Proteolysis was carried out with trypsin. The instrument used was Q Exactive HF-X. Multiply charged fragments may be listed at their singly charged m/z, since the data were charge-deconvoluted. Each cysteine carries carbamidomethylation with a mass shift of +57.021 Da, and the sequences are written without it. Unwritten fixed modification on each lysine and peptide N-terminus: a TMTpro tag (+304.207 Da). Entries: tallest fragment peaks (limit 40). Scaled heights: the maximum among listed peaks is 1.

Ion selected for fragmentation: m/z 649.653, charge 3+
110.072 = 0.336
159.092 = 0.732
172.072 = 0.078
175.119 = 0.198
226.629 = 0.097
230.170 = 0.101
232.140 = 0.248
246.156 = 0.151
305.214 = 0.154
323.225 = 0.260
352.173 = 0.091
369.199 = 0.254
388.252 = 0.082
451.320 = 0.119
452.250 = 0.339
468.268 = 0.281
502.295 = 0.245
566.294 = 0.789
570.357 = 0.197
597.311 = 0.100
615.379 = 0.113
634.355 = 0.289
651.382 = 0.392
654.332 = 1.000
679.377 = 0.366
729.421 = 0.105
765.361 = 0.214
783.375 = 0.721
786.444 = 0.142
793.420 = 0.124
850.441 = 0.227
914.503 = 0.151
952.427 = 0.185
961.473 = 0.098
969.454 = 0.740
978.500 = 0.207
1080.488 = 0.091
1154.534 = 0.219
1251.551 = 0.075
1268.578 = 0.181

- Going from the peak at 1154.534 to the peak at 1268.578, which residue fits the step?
  The gap equals 114.044 and corresponds to asparagine (N), which has a residue mass of 114.043.

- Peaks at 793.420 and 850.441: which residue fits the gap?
  For a gap of 57.021, the match is glycine (G), with residue mass 57.021.

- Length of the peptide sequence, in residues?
  Residues: 14.

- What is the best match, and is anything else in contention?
  M[+15.9949]NINGQWEGEVHGR
Chance of being right: 0.99

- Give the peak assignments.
  - immonium H, 110.072
- immonium W, 159.092
- int. NG, 172.072
- y1, 175.119
- y2, 232.140
- intact tag, 305.214
- y3-NH3, 352.173
- y3, 369.199
- b1, 452.250
- y4, 468.268
- b2-CH4SO, 502.295
- b2, 566.294
- y5, 597.311
- b3-CH4SO, 615.379
- a3, 651.382
- y6, 654.332
- b3, 679.377
- b4-CH4SO, 729.421
- y7-H2O, 765.361
- y7, 783.375
- b5-CH4SO, 786.444
- b4, 793.420
- b5, 850.441
- b6-CH4SO, 914.503
- y8-NH3, 952.427
- b6-NH3, 961.473
- y8, 969.454
- b6, 978.500
- y9-NH3, 1080.488
- y10, 1154.534
- y11-NH3, 1251.551
- y11, 1268.578